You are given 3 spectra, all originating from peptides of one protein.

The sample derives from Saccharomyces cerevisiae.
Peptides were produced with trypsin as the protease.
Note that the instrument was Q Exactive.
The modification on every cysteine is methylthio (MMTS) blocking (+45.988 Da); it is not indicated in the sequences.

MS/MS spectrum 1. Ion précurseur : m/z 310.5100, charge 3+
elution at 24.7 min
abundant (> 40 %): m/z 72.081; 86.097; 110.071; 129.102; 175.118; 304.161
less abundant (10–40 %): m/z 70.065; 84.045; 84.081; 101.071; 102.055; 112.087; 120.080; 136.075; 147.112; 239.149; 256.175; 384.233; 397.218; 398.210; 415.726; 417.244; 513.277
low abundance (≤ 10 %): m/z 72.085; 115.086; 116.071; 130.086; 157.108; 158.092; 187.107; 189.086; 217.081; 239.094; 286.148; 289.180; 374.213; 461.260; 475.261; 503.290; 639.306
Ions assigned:
72.081  V immonium
86.097  L/I immonium
175.118  y1
304.161  y2
120.080  b2-NH3(2+)
84.045  E-H2O immonium
102.055  E immonium
239.149  b2-NH3
513.277  b4
417.244  y3
415.726  y6(2+)
112.087  R-NH3 immonium
256.175  b2
101.071  Q immonium
384.233  b3
286.148  y2-H2O
158.092  y1-NH3
157.108  y1-H2O
First choice: VRQELER 99%

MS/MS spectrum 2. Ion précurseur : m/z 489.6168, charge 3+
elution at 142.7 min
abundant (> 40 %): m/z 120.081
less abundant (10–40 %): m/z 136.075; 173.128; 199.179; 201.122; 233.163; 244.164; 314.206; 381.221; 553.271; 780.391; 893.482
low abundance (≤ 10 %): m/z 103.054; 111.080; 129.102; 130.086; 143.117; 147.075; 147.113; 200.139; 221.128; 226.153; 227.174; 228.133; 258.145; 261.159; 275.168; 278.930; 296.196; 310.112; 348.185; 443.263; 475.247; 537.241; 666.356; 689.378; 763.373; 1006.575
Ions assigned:
120.081  F immonium
201.122  int(LS)
553.271  y5
233.163  a2
173.128  int(LS-CO)
780.391  y7
314.206  int(LSL)
893.482  y8
244.164  y2
199.179  int(LL-CO)
381.221  y3
129.102  y1-H2O
261.159  b2
666.356  y6
763.373  y7-NH3
200.139  int(IN-CO)
147.113  y1
228.133  int(IN)
443.263  b4-H2O
310.112  int(GDH)
296.196  int(LSL-H2O)
1006.575  y9
227.174  int(LL)
226.153  y2-H2O
348.185  b3
130.086  y1-NH3
First choice: FLSLLINIGDHPK 99%

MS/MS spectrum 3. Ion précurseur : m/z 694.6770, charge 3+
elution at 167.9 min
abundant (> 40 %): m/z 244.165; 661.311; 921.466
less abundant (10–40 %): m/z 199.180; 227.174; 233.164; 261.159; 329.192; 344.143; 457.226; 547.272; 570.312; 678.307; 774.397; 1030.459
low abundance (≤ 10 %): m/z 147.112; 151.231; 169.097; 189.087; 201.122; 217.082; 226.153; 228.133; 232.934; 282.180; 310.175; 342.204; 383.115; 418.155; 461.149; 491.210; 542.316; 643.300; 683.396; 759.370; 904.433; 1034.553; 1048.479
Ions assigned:
244.165  y2
921.466  y8
661.311  y6
457.226  b4
199.180  a2
774.397  y7
344.143  int(LDD)
570.312  b5
233.164  int(IF-CO)
547.272  y5
261.159  int(IF)
1030.459  b9-H2O
227.174  b2
683.396  b6
226.153  y2-H2O
228.133  int(LN)
542.316  a5
1034.553  y9
147.112  y1
342.204  b3
418.155  int(NSTD)
904.433  y8-NH3
1048.479  b9
217.082  int(DT)
643.300  y6-H2O
189.087  int(ST)
First choice: LLDDILCDTIFLNSTDPK 99%

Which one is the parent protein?
Ubiquitin carboxyl-terminal hydrolase 2 (UBP2, Q01476).

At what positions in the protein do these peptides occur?
LLDDILCDTIFLNSTDPK (76-93), VRQELER (187-193), FLSLLINIGDHPK (999-1011).

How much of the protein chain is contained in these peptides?
The coverage comes to 38 of 1272 residues, or 3%.